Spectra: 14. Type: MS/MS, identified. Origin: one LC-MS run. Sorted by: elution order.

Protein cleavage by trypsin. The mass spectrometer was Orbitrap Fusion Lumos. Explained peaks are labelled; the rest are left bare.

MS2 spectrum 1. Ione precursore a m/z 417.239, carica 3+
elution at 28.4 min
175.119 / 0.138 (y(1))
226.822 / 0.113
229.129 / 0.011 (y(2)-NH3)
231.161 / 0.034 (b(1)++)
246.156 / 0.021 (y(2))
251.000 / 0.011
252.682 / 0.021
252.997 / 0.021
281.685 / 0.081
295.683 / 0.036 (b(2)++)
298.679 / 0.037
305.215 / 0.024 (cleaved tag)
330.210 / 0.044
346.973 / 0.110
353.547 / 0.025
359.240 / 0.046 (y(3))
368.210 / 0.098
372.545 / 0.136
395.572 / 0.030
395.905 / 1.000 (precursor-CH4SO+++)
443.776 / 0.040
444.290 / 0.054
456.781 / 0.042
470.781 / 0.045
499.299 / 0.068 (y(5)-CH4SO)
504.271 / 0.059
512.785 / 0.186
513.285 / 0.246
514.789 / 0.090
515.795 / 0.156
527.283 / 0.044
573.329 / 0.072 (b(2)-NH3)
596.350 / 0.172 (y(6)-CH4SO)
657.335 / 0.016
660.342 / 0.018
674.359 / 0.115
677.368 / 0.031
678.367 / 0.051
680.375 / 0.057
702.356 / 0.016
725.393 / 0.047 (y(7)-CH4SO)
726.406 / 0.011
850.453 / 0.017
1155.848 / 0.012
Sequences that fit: {"(tmtpro)-REPGM(ox)LAR": "probable"}
Calculated mass: 1248.6933 Da | Intensity explained: 45%

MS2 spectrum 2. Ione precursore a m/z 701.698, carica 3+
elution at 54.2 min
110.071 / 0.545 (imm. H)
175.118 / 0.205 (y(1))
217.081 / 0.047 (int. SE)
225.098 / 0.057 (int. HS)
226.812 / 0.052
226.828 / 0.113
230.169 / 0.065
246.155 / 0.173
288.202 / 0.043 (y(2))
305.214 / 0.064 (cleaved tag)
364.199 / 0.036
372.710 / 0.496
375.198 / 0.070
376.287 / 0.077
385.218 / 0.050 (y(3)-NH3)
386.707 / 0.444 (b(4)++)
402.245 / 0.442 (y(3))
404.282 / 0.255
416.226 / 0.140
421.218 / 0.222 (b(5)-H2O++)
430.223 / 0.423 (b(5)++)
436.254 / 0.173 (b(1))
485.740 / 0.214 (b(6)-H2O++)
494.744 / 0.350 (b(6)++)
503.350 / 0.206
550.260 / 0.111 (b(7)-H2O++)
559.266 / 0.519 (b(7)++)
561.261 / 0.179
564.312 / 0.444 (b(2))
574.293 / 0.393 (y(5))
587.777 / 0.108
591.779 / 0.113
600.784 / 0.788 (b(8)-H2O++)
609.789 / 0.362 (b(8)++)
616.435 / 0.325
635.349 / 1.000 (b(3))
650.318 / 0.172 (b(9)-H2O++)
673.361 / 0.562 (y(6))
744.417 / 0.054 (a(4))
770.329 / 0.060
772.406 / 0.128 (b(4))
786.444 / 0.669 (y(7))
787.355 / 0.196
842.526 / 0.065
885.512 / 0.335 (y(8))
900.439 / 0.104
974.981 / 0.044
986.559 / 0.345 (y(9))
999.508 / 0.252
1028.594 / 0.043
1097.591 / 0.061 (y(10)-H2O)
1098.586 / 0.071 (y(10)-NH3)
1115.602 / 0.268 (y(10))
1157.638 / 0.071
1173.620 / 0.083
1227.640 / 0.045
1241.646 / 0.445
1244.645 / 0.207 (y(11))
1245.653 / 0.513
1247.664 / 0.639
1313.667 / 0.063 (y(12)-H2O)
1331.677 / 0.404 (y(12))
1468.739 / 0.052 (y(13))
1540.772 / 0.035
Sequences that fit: {"(tmtpro)-MQAHSEETVIVGDNLR": "confident"}
Calculated mass: 2102.0751 Da | Intensity explained: 67%
Looks chimeric with: (tmtpro)-VVLPEGEEAR, charge 2, m/z 701.90; its peaks: y(2) 246.155, y(3) 375.198, b(2) 503.350, y(5) 561.261, b(3) 616.435, y(7) 787.355, b(5) 842.526, y(8) 900.439, y(9) 999.508, b(7) 1028.594, b(8) 1157.638

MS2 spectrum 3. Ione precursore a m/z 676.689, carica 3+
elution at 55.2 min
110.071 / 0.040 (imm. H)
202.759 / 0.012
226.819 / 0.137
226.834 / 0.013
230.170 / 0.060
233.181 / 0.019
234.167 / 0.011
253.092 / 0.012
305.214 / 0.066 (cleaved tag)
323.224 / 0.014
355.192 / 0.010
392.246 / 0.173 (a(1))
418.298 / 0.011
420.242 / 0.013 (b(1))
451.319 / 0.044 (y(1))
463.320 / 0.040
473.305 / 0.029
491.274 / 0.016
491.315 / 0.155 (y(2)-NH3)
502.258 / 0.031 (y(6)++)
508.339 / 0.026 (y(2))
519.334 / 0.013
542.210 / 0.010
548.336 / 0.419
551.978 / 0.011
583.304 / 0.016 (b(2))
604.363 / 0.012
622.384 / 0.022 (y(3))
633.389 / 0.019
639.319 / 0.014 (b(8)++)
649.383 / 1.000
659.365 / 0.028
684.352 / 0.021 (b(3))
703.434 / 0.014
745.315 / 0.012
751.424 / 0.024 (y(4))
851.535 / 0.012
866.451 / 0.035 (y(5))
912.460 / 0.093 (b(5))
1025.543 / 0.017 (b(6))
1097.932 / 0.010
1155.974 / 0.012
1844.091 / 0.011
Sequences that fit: {"(tmtpro)-DYTLDIHDENGK(tmtpro)": "confident"}
Calculated mass: 2027.0457 Da | Intensity explained: 29%

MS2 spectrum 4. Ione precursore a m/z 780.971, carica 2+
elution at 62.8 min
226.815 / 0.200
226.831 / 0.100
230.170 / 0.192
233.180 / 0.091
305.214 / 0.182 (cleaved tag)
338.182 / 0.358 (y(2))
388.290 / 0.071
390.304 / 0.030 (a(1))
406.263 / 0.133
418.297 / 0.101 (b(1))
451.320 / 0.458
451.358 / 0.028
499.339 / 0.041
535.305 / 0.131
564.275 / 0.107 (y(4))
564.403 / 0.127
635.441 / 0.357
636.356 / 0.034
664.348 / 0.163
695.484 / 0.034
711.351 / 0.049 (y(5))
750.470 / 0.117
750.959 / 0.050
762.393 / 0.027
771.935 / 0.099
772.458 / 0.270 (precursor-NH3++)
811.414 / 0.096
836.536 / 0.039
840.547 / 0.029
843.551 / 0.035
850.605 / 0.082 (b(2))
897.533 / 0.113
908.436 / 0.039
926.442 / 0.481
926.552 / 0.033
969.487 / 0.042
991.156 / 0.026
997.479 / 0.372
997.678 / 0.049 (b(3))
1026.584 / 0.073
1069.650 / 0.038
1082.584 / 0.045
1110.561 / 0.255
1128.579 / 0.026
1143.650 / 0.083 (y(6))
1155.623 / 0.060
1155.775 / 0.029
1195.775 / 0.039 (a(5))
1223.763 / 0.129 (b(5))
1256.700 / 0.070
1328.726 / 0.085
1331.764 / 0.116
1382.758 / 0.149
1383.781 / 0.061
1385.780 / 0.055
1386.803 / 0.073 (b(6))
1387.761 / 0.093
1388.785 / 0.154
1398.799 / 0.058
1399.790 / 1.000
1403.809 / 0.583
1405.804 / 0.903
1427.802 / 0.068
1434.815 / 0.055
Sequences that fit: {"(tmtpro)-LK(tmtpro)FPEYR": "probable"}
Calculated mass: 1559.9321 Da | Intensity explained: 17%

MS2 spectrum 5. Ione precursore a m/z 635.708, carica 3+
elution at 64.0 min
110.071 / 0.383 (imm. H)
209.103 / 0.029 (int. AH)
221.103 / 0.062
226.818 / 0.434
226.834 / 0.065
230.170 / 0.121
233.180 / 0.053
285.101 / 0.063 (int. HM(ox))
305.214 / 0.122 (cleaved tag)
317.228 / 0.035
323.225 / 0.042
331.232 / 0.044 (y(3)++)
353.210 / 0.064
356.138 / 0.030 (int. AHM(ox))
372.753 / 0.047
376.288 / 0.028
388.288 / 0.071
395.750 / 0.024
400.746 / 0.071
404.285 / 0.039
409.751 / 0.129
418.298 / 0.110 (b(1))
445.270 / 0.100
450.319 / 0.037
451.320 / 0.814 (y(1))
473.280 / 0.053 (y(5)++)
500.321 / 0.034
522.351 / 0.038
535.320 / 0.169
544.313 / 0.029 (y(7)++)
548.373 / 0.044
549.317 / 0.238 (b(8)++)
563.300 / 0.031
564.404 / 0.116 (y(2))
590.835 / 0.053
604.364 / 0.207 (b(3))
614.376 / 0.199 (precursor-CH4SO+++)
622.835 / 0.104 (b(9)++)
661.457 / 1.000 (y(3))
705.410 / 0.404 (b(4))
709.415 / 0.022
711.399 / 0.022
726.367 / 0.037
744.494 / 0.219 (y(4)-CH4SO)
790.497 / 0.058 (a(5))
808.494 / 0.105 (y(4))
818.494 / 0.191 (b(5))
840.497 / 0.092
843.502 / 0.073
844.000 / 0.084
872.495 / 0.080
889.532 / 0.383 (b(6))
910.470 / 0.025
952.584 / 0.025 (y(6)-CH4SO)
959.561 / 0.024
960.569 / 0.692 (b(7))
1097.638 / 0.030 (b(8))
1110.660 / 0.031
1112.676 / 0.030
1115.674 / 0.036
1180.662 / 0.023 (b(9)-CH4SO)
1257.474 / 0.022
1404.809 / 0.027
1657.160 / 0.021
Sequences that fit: {"(tmtpro)-LADTIAAHM(ox)PLK(tmtpro)": "confident"}
Calculated mass: 1904.1051 Da | Intensity explained: 70%

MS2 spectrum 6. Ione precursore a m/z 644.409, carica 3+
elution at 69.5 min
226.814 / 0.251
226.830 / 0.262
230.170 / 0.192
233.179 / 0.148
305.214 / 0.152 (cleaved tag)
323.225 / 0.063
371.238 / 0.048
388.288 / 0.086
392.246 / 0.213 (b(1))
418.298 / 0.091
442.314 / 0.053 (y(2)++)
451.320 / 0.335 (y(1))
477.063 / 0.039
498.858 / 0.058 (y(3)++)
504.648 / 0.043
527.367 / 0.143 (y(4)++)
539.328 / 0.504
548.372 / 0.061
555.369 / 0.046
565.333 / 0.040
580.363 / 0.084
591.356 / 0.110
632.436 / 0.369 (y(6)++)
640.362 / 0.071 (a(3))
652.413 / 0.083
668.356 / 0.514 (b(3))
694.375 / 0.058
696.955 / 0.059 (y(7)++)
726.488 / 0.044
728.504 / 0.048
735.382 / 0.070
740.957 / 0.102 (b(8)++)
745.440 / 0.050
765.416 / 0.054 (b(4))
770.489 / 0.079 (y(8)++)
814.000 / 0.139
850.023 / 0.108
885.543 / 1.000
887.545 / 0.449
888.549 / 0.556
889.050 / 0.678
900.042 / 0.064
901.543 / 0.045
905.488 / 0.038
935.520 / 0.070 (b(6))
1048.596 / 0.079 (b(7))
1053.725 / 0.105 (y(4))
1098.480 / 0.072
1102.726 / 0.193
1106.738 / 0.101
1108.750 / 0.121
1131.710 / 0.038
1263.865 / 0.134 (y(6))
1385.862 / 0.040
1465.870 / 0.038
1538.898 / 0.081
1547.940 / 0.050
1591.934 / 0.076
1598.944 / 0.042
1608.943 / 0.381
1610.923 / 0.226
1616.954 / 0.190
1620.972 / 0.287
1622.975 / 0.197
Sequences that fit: {"(tmtpro)-SFEPLGLK(tmtpro)K(tmtpro)": "confident"}
Calculated mass: 1930.2073 Da | Intensity explained: 25%

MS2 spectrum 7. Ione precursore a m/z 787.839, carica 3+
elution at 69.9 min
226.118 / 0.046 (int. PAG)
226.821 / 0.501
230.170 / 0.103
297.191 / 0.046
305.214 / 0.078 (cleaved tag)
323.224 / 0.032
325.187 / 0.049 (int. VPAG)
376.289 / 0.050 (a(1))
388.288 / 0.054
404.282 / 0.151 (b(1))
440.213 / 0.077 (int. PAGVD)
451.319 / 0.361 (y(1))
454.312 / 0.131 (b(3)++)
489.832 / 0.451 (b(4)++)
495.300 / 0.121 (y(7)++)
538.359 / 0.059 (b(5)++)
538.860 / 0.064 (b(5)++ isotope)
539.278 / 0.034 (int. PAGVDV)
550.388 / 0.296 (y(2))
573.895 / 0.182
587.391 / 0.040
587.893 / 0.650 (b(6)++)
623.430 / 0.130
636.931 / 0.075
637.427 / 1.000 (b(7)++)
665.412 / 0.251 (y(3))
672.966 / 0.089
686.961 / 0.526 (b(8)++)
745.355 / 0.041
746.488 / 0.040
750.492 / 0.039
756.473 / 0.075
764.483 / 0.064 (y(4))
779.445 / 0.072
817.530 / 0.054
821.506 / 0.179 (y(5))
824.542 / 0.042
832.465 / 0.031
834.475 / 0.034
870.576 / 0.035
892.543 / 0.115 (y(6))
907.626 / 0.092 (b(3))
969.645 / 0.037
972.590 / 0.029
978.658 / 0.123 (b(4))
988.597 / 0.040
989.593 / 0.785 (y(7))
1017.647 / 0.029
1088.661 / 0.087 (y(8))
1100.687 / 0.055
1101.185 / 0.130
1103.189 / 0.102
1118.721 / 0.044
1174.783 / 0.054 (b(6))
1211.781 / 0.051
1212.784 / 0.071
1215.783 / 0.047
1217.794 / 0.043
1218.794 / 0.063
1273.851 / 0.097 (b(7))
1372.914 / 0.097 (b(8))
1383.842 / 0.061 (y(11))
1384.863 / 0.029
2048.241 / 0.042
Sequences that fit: {"(tmtpro)-VAK(tmtpro)APVVVPAGVDVK(tmtpro)": "confident"}
Calculated mass: 2360.4977 Da | Intensity explained: 71%

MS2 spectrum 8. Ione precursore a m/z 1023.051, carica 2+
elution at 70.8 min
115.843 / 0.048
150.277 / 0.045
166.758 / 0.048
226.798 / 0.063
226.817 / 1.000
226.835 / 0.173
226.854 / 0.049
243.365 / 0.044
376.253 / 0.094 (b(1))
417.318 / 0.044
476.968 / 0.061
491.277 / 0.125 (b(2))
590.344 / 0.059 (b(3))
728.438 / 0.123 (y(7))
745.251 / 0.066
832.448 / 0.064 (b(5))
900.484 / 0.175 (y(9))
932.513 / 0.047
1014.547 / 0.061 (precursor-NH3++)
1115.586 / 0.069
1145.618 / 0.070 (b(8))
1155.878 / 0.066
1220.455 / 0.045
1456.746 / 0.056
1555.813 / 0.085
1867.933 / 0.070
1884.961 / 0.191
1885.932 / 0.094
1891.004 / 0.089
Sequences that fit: {"(tmtpro)-ADVNQVVDGDALQLAGR": "probable"}
Calculated mass: 2044.0874 Da | Intensity explained: 24%

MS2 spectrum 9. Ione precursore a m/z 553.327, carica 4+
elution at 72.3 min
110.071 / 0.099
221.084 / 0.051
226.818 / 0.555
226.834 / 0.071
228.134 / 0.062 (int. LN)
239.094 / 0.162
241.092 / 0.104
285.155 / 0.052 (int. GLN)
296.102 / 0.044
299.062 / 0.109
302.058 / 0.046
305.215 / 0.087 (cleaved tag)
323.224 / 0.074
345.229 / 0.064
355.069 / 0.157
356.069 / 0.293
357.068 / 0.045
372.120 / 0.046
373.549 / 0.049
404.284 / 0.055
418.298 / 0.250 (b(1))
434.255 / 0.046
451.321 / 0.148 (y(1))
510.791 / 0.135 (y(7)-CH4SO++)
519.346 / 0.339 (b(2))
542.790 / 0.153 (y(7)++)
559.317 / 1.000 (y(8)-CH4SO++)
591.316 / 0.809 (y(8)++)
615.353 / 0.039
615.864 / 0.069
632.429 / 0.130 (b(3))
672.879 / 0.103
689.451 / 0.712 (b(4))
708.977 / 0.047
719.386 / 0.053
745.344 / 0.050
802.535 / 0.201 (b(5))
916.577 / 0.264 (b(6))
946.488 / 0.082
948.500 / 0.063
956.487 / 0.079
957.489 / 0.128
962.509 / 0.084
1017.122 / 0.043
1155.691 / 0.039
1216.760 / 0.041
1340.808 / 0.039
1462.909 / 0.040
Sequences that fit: {"(tmtpro)-ITIGLNLPSGEM(ox)GRK(tmtpro)": "confident"}
Calculated mass: 2209.2750 Da | Intensity explained: 59%

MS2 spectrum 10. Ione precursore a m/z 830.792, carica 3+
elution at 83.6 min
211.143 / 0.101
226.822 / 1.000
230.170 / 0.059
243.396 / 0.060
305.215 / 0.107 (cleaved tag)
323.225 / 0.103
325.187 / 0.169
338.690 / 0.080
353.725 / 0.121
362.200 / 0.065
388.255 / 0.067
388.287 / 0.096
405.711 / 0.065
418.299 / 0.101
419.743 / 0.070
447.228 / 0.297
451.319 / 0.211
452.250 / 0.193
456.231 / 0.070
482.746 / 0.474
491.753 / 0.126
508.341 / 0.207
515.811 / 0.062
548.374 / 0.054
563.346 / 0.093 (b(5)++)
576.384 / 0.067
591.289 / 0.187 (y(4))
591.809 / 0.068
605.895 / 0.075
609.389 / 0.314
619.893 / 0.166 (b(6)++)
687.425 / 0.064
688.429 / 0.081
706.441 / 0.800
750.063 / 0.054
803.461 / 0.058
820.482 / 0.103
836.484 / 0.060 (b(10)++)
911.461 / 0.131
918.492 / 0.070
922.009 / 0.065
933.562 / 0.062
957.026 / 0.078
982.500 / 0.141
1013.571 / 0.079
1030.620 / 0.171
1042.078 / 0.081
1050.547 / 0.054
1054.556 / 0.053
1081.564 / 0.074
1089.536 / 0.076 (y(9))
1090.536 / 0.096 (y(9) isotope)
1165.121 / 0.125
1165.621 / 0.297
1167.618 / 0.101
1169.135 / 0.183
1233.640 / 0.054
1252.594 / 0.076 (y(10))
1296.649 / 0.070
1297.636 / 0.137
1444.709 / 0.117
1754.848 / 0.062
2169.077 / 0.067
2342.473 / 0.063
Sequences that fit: {"(tmtpro)-K(tmtpro)GPFSLYGVNIDTEWR": "probable"}
Calculated mass: 2489.3564 Da | Intensity explained: 10%

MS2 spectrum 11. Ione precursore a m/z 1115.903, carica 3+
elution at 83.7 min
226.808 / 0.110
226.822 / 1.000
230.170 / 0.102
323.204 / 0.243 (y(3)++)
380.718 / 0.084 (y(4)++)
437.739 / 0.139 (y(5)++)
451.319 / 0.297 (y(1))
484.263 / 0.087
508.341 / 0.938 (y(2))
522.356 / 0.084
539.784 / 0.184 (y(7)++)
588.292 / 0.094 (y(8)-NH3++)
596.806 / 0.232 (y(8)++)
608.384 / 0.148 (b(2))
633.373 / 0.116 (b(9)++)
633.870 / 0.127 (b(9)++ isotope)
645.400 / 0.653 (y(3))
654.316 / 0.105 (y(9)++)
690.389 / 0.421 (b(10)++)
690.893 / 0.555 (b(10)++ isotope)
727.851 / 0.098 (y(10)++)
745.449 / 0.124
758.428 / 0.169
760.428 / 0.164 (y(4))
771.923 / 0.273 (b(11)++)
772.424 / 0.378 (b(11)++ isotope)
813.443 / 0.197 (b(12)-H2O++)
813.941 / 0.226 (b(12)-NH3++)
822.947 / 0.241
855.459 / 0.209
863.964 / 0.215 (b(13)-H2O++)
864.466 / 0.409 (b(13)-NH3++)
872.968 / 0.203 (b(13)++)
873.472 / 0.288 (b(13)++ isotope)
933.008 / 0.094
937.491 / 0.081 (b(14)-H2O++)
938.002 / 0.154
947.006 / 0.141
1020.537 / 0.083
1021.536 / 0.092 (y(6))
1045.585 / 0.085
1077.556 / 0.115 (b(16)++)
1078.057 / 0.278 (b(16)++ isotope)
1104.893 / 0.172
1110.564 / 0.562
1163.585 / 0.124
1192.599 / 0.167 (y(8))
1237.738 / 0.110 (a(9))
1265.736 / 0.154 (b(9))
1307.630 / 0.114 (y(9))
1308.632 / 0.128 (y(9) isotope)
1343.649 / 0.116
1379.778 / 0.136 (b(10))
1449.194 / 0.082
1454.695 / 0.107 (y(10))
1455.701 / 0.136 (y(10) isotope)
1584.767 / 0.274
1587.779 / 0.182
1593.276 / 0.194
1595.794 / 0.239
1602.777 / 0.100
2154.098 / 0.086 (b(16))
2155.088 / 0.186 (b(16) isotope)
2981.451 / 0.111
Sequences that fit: {"(tmtpro)-FRPYVGAGINYTTFFDNGFNDHGK(tmtpro)": "confident"}
Calculated mass: 3344.6864 Da | Intensity explained: 64%

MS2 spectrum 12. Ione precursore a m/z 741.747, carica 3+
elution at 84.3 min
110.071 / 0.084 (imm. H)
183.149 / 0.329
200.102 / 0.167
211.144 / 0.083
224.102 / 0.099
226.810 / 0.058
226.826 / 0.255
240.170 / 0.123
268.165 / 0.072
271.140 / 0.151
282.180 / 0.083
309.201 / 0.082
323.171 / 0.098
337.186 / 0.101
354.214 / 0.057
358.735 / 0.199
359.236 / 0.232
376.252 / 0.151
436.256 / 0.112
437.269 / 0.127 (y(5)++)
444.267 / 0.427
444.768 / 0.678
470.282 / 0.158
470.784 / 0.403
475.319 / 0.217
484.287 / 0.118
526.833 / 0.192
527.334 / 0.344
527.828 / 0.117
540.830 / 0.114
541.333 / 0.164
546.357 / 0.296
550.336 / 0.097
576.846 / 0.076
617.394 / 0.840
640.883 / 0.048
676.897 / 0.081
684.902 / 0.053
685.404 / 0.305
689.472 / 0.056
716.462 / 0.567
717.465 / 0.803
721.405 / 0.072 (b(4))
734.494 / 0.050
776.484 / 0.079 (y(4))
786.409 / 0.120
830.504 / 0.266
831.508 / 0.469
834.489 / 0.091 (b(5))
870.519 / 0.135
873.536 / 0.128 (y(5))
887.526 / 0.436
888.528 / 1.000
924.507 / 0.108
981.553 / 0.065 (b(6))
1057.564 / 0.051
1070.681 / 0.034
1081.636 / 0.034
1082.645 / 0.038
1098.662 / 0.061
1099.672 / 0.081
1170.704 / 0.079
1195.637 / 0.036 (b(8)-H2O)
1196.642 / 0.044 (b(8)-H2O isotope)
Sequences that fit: {"(tmtpro)-SLSELFMTHPPLDK(tmtpro)": "probable"}
Calculated mass: 2222.2266 Da | Intensity explained: 6%

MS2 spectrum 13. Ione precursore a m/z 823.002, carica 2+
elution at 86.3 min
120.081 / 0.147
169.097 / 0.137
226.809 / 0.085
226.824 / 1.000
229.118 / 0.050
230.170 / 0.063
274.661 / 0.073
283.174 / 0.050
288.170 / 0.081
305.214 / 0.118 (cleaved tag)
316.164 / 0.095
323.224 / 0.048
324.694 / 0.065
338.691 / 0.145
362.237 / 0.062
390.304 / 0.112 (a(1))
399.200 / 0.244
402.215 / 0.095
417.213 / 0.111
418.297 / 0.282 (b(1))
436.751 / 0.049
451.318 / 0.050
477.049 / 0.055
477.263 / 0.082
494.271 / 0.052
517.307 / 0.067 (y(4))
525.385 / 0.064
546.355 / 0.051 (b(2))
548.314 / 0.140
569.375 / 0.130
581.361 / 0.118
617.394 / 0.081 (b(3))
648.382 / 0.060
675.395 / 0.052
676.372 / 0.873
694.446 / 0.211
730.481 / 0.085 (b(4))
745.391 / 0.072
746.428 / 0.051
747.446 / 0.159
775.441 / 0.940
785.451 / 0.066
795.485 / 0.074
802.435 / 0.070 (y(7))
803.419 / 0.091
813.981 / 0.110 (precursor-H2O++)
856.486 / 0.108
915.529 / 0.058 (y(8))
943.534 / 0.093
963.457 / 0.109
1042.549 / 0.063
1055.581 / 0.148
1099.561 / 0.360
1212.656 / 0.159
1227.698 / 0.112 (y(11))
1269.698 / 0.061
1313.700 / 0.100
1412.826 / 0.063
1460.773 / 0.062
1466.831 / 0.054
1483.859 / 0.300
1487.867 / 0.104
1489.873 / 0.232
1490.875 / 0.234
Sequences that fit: {"(tmtpro)-LQALLGVEQTIR": "probable"}
Calculated mass: 1643.9895 Da | Intensity explained: 12%

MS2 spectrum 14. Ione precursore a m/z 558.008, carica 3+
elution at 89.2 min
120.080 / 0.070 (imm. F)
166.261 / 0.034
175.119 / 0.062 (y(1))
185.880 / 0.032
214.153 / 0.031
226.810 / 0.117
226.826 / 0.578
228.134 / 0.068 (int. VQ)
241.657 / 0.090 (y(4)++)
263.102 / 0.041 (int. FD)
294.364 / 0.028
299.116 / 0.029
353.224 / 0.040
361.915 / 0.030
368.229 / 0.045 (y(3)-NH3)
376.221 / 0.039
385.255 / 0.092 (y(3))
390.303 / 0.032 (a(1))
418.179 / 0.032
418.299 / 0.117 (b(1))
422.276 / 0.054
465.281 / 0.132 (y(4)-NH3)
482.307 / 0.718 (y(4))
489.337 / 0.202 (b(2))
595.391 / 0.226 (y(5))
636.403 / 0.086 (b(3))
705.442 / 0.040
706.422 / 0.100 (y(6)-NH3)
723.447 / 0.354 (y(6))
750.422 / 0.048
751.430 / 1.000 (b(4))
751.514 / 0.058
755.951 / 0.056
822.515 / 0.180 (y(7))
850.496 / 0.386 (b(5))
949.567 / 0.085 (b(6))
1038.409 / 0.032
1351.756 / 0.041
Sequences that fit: {"(tmtpro)-LAFDVVQLPPLR": "confident"}
Calculated mass: 1671.0044 Da | Intensity explained: 76%